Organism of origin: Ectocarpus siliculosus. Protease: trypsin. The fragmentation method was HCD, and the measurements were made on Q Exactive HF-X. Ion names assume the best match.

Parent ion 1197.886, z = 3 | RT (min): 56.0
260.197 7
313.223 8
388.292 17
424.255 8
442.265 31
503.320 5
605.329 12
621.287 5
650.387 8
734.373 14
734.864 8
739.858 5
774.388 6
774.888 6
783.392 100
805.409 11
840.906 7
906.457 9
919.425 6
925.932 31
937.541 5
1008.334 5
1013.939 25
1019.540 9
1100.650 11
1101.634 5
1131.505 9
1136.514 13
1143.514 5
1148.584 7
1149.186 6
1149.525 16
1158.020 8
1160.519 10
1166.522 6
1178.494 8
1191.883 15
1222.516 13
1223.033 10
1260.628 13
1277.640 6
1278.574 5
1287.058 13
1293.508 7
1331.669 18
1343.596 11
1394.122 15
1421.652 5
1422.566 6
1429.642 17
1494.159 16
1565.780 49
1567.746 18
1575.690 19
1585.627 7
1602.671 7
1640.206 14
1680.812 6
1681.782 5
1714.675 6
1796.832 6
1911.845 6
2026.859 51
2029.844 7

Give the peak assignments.
260.197 = y2; 313.223 = b3; 388.292 = y3; 424.255 = b4-H2O; 442.265 = b4; 503.320 = y4; 605.329 = b5; 650.387 = y5; 734.373 = b6; 734.864 = y12++; 774.388 = y13-H2O++; 774.888 = y13-H2O++ isotope; 783.392 = y13++; 805.409 = b7; 840.906 = y14++; 906.457 = b8; 937.541 = y8; 1013.939 = b17++; 1019.540 = b9; 1136.514 = y28+++; 1148.584 = b10; 1158.020 = y19++; 1166.522 = b20++; 1191.883 = p-H2O+++; 1260.628 = y10; 1287.058 = y21++; 1331.669 = y11; 1343.596 = y22++; 1394.122 = y23++; 1429.642 = y24++; 1494.159 = y25++; 1565.780 = y13; 1575.690 = y26++; 1602.671 = b27++; 1640.206 = y27++; 1680.812 = y14; 1796.832 = b15; 1911.845 = b16; 2026.859 = b17

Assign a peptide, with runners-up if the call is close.
LAKEYEATLEEC[Carbamidomethyl]C[Carbamidomethyl]AKDDPHAC[Carbamidomethyl]YSTVFDKLK - 99%